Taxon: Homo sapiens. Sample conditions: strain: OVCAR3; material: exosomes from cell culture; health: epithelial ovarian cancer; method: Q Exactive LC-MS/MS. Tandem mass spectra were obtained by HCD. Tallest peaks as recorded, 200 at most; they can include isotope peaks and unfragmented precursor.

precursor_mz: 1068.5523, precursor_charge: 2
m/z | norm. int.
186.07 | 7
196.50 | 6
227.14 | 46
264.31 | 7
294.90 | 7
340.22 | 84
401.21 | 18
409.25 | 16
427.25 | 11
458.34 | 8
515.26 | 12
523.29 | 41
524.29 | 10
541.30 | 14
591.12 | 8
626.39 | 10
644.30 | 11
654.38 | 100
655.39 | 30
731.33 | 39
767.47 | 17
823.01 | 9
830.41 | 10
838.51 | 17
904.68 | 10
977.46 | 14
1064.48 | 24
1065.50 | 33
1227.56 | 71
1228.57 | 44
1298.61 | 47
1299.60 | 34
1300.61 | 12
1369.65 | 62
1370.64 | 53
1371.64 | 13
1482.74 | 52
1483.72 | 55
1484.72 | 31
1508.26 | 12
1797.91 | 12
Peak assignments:
401.21,y3 +PER
515.26,y4 +N
644.30,y5 +E
731.33,y6 +S
830.41,y7 +V
977.46,y8 +F
1227.56,y10 +YS
1298.61,y11 +A
1369.65,y12 +A
1482.74,y13 +L
227.14,b2 +(+42.01)-AL
340.22,b3 +L
427.25,b4 +S
541.30,b5 +N
654.38,b6 +I
767.47,b7 +L
838.51,b8 +A
409.25,b4-H2O
523.29,b5-H2O
626.39,a6
524.29,b5-H2O isotope
655.39,b6 isotope
1228.57,y10 isotope
1299.60,y11 isotope
1300.61,y11 2nd isotope
Best candidate: (+42.01)-ALLSNILAAYSFVSENPER (prob. 0.99)
Precursor mass error: +0.1 ppm; Share of listed intensity explained: 74%; Protein match: Protein eva-1 homolog A (EVA1A, Q9H8M9); Position in protein: 15-33; Observed mass: 2135.090 Da